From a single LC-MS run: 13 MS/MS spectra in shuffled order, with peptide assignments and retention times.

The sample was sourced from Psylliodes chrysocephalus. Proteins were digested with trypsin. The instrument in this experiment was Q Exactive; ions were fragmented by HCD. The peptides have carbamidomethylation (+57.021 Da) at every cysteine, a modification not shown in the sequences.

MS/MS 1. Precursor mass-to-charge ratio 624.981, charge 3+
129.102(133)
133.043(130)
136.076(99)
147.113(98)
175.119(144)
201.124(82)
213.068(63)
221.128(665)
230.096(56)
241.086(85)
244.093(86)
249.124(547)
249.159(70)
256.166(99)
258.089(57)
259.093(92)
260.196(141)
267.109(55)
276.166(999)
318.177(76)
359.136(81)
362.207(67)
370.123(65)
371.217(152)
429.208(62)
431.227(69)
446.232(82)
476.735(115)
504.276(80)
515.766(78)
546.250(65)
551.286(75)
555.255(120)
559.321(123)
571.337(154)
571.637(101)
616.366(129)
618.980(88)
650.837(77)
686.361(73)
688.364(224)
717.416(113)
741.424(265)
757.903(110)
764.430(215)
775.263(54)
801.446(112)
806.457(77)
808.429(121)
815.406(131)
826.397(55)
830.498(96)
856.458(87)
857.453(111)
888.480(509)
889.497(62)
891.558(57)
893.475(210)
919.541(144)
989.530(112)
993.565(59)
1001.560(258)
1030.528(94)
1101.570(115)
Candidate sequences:
  CPTSNLVAHEFIIDTR [almost certain, 99%]
Ions assigned: y2 = 276.166 | y6 = 764.430 | y7 = 893.475 | y1 = 175.119 | a1 = 133.043 | y14^2 = 808.429 | b10^2 = 555.255 | y9 = 1101.570 | y13^2 = 757.903 | y15^3 = 571.637 | y8 = 1030.528 | p-18^3 = 618.980 | b3 = 359.136 | y4 = 504.276 | y8^2 = 515.766 | y9^2 = 551.286 | b10-18^2 = 546.250 | b2 = 258.089 | a2 = 230.096
RT (min): 43.6

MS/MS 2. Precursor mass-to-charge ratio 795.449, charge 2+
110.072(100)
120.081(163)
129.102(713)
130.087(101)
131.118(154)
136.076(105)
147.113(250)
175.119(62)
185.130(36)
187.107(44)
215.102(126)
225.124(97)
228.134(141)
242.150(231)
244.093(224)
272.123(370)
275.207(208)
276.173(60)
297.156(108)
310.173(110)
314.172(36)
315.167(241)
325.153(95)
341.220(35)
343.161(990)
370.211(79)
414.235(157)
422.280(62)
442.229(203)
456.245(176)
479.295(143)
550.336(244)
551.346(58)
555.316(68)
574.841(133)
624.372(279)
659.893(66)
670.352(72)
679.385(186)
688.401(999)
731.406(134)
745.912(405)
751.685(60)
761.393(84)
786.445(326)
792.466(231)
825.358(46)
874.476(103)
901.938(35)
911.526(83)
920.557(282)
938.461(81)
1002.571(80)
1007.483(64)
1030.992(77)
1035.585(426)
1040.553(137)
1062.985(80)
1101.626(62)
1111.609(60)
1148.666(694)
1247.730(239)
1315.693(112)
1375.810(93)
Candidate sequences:
  VDGAVLDKLEAGFKK [almost certain, 99%]
Ions assigned: y13^2 = 688.401 | b4 = 343.161 | y1-18 = 129.102 | y10 = 1148.666 | y9 = 1035.585 | y14^2 = 745.912 | b3 = 272.123 | p-18^2 = 786.445 | y8 = 920.557 | y11^2 = 624.372 | y1 = 147.113 | y5 = 550.336 | a4 = 315.167 | y11 = 1247.730 | y7 = 792.466 | int. DGA = 244.093 | y2 = 275.207 | b5 = 442.229 | y6 = 679.385 | immonium F = 120.081 | a5 = 414.235 | y4 = 479.295 | int. GAV = 228.134 | b10 = 1040.553 | y10^2 = 574.841 | b2 = 215.102 | b13 = 1315.693 | y1-17 = 130.087 | b4-18 = 325.153 | y13 = 1375.810 | b9 = 911.526 | b7 = 670.352 | b6 = 555.316 | y12^2 = 659.893 | y3 = 422.280 | b11 = 1111.609 | int. FK = 276.173 | a2 = 187.107 | int. LEA = 314.172 | int. GAVL = 341.220
RT (min): 39.7

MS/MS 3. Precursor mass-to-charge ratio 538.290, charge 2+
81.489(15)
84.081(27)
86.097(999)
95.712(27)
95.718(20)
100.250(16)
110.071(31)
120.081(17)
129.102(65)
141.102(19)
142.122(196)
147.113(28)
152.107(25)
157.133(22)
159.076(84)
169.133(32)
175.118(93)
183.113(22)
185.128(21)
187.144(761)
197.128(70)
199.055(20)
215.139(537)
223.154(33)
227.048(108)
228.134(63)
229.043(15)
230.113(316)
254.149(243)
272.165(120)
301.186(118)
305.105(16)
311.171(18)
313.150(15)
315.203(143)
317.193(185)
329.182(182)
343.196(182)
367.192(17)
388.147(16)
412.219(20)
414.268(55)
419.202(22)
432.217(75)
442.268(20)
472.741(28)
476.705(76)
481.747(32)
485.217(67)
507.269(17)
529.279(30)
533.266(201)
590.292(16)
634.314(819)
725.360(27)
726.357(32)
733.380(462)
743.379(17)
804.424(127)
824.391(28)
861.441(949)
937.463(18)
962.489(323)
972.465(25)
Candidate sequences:
  ITGAVTTDAAR [almost certain, 99%]
Ions assigned: immonium L/I = 86.097 | y9 = 861.441 | y6 = 634.314 | a2 = 187.144 | b2 = 215.139 | y7 = 733.380 | y10 = 962.489 | int. TGA = 230.113 | b3-18 = 254.149 | y5 = 533.266 | y3 = 317.193 | b4 = 343.196 | int. TGAV = 329.182 | a4 = 315.203 | y8 = 804.424 | b3 = 272.165 | y1 = 175.118 | int. TG = 159.076 | y4 = 432.217 | b2-18 = 197.128 | int. GAV = 228.134 | a5 = 414.268 | y10^2 = 481.747 | p-18^2 = 529.279 | y10-18^2 = 472.741 | b5 = 442.268 | y7^2 = 367.192
RT (min): 16.9

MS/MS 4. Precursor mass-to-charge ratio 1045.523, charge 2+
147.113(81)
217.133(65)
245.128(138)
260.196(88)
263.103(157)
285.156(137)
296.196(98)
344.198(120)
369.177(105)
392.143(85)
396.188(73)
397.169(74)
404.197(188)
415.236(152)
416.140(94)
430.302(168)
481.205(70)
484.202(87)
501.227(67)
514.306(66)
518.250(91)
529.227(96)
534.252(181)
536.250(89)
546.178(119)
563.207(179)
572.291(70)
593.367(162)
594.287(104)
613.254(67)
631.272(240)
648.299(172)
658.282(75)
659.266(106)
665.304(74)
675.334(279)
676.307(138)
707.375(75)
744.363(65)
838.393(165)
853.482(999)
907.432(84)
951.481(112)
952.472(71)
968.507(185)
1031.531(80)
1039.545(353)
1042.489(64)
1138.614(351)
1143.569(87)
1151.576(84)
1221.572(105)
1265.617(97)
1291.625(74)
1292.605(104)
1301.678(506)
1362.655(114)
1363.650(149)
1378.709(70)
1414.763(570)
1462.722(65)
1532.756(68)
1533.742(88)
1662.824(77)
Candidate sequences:
  FDENGILYVADPYYGILK [almost certain, 99%]
Ions assigned: y7 = 853.482 | y12 = 1414.763 | y11 = 1301.678 | y9 = 1039.545 | y10 = 1138.614 | y8 = 968.507 | b5 = 563.207 | y4 = 430.302 | y5 = 593.367 | b2 = 263.103 | int. NGI = 285.156 | b5-17 = 546.178 | y8-17 = 951.481 | b6-17 = 659.266 | int. DENG = 416.140 | y2 = 260.196 | b3 = 392.143 | y1 = 147.113 | int. PYYGIL = 707.375 | b6-18 = 658.282 | int. PYYG = 481.205
RT (min): 80.6

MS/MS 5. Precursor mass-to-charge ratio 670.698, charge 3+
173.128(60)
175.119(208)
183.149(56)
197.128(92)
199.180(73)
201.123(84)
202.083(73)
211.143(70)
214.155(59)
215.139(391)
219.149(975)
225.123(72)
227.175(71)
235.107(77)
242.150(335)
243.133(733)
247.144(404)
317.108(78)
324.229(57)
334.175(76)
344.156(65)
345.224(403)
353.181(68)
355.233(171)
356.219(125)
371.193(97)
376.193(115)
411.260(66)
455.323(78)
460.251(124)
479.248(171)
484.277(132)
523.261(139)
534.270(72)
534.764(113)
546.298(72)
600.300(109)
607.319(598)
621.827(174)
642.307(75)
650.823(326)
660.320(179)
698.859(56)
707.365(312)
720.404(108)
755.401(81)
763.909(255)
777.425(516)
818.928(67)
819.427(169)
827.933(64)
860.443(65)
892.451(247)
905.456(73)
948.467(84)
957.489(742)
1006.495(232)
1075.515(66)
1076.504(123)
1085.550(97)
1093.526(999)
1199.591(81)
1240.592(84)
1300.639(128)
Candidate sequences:
  IEIQLLTNQPSLHFSNR [almost certain, 99%]
Ions assigned: y8 = 957.489 | b2 = 243.133 | a2 = 215.139 | int. IQ = 242.150 | y11^2 = 650.823 | y12^2 = 707.365 | y13^2 = 763.909 | y1 = 175.119 | y5 = 660.320 | y8^2 = 479.248 | int. IQL = 355.233 | y14-17^2 = 819.427 | y4 = 523.261 | b4 = 484.277 | y11 = 1300.639 | b3 = 356.219 | y3 = 376.193 | y9-17^2 = 534.764 | y10^2 = 600.300 | int. EIQ = 371.193 | y9 = 1085.550 | int. SL = 201.123 | y10 = 1199.591 | y6-18 = 755.401 | int. FS = 235.107 | y5-18 = 642.307 | int. SN = 202.083 | int. LL-28 = 199.180 | y9-18^2 = 534.270 | b2-18 = 225.123 | int. LL = 227.175 | int. EIQ-18 = 353.181 | y14-18^2 = 818.928 | y7 = 860.443 | int. TNQ = 344.156 | y14^2 = 827.933 | int. SL-28 = 173.128 | int. IQ-28 = 214.155
RT (min): 55.7

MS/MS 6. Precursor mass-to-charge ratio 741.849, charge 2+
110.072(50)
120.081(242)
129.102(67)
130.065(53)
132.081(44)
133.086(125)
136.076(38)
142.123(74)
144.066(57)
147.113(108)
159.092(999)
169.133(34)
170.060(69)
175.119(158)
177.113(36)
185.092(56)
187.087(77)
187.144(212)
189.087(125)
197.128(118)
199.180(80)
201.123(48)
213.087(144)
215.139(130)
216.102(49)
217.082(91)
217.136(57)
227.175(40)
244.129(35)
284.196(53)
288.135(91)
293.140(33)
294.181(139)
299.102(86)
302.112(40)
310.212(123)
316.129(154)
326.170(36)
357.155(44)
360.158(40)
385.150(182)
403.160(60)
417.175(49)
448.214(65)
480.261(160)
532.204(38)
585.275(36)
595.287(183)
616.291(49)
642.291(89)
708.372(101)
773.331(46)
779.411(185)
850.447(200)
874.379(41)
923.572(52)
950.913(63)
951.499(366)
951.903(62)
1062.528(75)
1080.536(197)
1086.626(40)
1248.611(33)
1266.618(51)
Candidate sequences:
  DTWETAAIDWFK [almost certain, 99%]
Ions assigned: immonium W = 159.092 | y8 = 951.499 | immonium F = 120.081 | y7 = 850.447 | y9 = 1080.536 | y6 = 779.411 | y4 = 595.287 | b3-18 = 385.150 | y3 = 480.261 | int. WE = 316.129 | y2 = 294.181 | a2 = 189.087 | y1 = 147.113 | y5 = 708.372 | int. TW = 288.135 | b2 = 217.082 | y9-18 = 1062.528 | y1-18 = 129.102 | b3 = 403.160 | y10 = 1266.618 | int. TWE = 417.175 | int. DW = 302.112 | b4 = 532.204 | int. TAA = 244.129 | y10-18 = 1248.611
RT (min): 80.1

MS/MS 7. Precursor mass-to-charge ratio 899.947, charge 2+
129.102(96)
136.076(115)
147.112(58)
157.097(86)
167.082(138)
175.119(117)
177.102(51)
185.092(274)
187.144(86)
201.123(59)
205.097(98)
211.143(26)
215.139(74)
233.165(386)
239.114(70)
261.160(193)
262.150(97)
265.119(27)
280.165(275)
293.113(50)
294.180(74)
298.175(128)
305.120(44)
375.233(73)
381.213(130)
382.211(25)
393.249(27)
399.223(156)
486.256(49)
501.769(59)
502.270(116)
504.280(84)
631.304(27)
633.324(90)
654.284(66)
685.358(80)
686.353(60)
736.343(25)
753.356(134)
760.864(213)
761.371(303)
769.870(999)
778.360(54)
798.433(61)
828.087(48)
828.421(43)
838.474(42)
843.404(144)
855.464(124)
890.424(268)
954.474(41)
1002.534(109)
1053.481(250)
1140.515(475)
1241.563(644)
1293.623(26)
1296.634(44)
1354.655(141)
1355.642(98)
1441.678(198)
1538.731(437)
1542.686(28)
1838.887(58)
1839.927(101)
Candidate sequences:
  IFPSLTSYEQEELSR [almost certain, 99%]
Ions assigned: y13^2 = 769.870 | y10 = 1241.563 | y9 = 1140.515 | y13 = 1538.731 | a2 = 233.165 | y6 = 761.371 | int. PSL-18 = 280.165 | int. PS = 185.092 | y7 = 890.424 | y8 = 1053.481 | y13-18^2 = 760.864 | y12 = 1441.678 | b2 = 261.160 | int. PSLT = 399.223 | y14^2 = 843.404 | y11 = 1354.655 | int. PS-18 = 167.082 | int. PSL = 298.175 | y1 = 175.119 | immonium Y = 136.076 | y2 = 262.150 | y5 = 633.324 | int. LT-28 = 187.144 | int. PS-28 = 157.097 | y4 = 504.280 | int. LT = 215.139 | y3 = 375.233 | int. SL = 201.123 | int. YE = 293.113 | int. PSLTS = 486.256 | int. YE-28 = 265.119
RT (min): 56.8

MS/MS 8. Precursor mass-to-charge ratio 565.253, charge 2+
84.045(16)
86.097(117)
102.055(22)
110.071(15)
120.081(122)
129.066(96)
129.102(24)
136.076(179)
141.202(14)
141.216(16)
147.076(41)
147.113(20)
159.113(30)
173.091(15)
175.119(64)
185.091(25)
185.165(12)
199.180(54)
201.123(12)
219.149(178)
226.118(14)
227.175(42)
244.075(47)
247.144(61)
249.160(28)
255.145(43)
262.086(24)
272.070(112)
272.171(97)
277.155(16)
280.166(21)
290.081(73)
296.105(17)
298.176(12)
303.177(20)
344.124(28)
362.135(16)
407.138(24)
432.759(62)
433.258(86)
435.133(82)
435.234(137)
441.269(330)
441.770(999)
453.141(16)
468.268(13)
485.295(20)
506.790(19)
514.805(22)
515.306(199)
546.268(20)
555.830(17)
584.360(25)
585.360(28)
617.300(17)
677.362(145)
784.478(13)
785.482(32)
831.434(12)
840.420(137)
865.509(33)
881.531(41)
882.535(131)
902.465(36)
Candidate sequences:
  ECYLEYPR [almost certain, 98%]
Ions assigned: immonium Y = 136.076 | y5 = 677.362 | y6 = 840.420 | y3 = 435.234 | immonium L/I = 86.097 | b2-18 = 272.070 | y2 = 272.171 | b3-18 = 435.133 | b2 = 290.081 | y1 = 175.119 | y2-17 = 255.145 | a2 = 262.086 | a1 = 102.055 | y4-18 = 546.268 | b3 = 453.141 | immonium E-18 = 84.045
RT (min): 30.6

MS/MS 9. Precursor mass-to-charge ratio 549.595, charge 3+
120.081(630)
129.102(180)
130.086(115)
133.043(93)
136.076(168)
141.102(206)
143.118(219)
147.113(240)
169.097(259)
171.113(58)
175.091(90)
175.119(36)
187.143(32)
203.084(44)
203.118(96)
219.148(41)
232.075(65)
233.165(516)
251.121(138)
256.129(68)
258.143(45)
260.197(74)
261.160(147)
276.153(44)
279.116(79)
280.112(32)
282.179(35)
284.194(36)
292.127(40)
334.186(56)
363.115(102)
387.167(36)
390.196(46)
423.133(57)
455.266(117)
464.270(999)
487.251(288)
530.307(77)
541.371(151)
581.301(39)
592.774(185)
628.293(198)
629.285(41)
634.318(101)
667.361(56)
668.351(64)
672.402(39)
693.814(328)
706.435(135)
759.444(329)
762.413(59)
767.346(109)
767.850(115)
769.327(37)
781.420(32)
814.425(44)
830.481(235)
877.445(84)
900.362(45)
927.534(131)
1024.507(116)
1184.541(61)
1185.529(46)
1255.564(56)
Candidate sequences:
  LFMACFDKFPNEK [almost certain, 99%]
Ions assigned: immonium F = 120.081 | a2 = 233.165 | y11^2 = 693.814 | y4 = 487.251 | y1 = 147.113 | y10^2 = 628.293 | y9^2 = 592.774 | y1-18 = 129.102 | b2 = 261.160 | int. FM-28 = 251.121 | y8 = 1024.507 | y12^2 iso1 = 767.850 | y1-17 = 130.086 | y12^2 = 767.346 | int. MAC = 363.115 | y5 = 634.318 | immonium C(cam) = 133.043 | int. MA-28 = 175.091 | y7 = 877.445 | int. FM = 279.116 | int. AC = 232.075 | y9 = 1184.541 | y6 = 762.413 | int. CFD = 423.133 | y3 = 390.196 | y2-18 = 258.143 | y2 = 276.153 | int. MA = 203.084
RT (min): 46.9

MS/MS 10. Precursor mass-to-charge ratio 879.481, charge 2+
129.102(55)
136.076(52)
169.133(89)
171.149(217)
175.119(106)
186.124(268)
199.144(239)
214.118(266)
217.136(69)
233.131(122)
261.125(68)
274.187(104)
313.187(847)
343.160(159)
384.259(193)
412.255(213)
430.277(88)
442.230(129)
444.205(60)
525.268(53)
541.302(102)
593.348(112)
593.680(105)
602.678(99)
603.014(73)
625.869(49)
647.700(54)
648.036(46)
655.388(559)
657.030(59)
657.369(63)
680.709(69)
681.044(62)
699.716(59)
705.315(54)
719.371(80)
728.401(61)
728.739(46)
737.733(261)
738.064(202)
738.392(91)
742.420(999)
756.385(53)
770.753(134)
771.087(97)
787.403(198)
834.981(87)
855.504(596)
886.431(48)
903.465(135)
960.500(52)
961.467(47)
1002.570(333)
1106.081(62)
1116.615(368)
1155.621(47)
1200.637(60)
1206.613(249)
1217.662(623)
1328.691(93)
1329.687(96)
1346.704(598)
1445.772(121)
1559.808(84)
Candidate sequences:
  VVNVETNFISPQGVVR [almost certain, 99%]
Ions assigned: y7 = 742.420 | b3 = 313.187 | y11 = 1217.662 | y12 = 1346.704 | y8 = 855.504 | y6 = 655.388 | y10 = 1116.615 | y9 = 1002.570 | int. VN-28 = 186.124 | int. VN = 214.118 | b2 = 199.144 | a2 = 171.149 | b4 = 412.255 | a4 = 384.259 | int. NVE = 343.160 | b8 = 903.465 | int. VNVE = 442.230 | y13 = 1445.772 | y1 = 175.119 | y2 = 274.187 | b5 = 541.302 | y12-17 = 1329.687 | b12 = 1328.691 | y4 = 430.277 | y14 = 1559.808 | int. NVET = 444.205 | b7 = 756.385 | b8-17 = 886.431
RT (min): 52.1

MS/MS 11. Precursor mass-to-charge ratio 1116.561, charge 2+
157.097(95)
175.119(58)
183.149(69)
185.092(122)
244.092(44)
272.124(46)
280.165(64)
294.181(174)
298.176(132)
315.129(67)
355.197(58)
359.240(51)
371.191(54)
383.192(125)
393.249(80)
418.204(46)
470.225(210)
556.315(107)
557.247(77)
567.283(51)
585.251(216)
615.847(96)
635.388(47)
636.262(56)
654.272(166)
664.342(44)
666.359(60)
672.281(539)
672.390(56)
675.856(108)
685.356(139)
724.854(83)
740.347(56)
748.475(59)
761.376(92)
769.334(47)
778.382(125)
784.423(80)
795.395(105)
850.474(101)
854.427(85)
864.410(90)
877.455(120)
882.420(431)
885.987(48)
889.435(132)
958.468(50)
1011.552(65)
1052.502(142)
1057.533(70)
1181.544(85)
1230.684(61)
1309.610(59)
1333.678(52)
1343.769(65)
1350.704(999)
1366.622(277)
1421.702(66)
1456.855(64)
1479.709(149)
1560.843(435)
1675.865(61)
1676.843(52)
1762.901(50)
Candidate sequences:
  SPLGDSDPIPNQNLVEYVFK [almost certain, 99%]
Ions assigned: y11 = 1350.704 | b7 = 672.281 | y13 = 1560.843 | b9 = 882.420 | int. PLGDSD = 585.251 | b5 = 470.225 | y2 = 294.181 | b7-18 = 654.272 | y5 = 685.356 | b3 = 298.176 | int. PLGD = 383.192 | b2 = 185.092 | y11^2 = 675.856 | y4 = 556.315 | a2 = 157.097 | b9-18 = 864.410 | a9 = 854.427 | y6 = 784.423 | y3 = 393.249 | y8 = 1011.552 | b3-18 = 280.165 | y14 = 1675.865 | int. PNQNLV = 666.359 | b4 = 355.197 | y11-17 = 1333.678 | y15 = 1762.901 | b8 = 769.334 | int. PIPNQN = 664.342
RT (min): 76.4

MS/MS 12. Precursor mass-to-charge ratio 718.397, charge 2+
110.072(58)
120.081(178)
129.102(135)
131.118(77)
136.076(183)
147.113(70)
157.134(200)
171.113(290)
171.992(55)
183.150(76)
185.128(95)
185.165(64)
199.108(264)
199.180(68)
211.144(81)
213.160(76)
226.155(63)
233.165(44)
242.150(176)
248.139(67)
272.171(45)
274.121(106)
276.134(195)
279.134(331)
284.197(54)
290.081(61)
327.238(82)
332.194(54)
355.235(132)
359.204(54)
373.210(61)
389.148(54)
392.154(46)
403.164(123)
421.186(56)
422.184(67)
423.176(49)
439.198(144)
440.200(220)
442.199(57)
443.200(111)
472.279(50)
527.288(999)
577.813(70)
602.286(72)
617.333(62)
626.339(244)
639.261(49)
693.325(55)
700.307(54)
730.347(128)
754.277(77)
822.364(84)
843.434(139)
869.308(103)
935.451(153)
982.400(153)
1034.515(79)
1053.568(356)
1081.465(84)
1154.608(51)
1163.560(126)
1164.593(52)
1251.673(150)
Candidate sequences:
  AIPTPLLQNESPR [almost certain, 99%]
Ions assigned: y9^2 = 527.288 | y9 = 1053.568 | y11^2 = 626.339 | a2 = 157.134 | y11 = 1251.673 | y7 = 843.434 | int. LLQ = 355.235 | y6 = 730.347 | b2 = 185.128 | y5 = 602.286 | y10^2 = 577.813 | y11-18^2 = 617.333 | y3 = 359.204 | y10 = 1154.608 | y2 = 272.171
Likely also present: ICEVLECASDLK, charge 2, m/z 718.84; its peaks: y1 = 147.113 | b2 = 274.121 | b3 = 403.164 | y6 = 693.325 | y7 = 822.364 | y8 = 935.451 | y9 = 1034.515 | y10 = 1163.560
RT (min): 40.3

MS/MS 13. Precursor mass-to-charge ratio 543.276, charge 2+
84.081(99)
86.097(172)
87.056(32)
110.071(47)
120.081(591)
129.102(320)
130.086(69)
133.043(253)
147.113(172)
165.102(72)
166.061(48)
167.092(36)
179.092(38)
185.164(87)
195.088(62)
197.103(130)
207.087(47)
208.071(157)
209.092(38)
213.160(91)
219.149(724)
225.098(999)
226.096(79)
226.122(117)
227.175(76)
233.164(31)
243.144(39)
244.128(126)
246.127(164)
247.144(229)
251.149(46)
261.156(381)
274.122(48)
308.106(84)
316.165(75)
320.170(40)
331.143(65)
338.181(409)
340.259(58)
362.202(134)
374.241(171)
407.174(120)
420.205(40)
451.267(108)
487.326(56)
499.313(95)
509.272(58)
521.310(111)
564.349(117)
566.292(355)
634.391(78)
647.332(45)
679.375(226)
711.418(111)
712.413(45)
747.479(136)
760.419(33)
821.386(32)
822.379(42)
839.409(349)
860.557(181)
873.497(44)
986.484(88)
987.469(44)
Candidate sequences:
  VFCIGFTNK [almost certain, 99%]
Ions assigned: a2 = 219.149 | immonium F = 120.081 | y2 = 261.156 | y5 = 566.292 | y7 = 839.409 | y1-18 = 129.102 | immonium C(cam) = 133.043 | b2 = 247.144 | y6 = 679.375 | immonium L/I = 86.097 | y1 = 147.113 | int. CI-28 = 246.127 | y3 = 362.202 | y2-17 = 244.128 | b3 = 407.174 | immonium K-17 = 84.081 | y8 = 986.484 | int. FC = 308.106 | y1-17 = 130.086 | int. CIG = 331.143 | y4 = 509.272 | int. CI = 274.122 | y7-17 = 822.379 | y7^2 = 420.205 | y2-18 = 243.144 | y7-18 = 821.386 | immonium N = 87.056
Likely also present: SHLLLFLNK, charge 2, m/z 542.83; its peaks: b2 = 225.098 | b3 = 338.181 | y3 = 374.241 | b4 = 451.267 | y4 = 521.310 | b5 = 564.349 | y5 = 634.391 | b6 = 711.418 | y6 = 747.479 | y7 = 860.557
RT (min): 40.4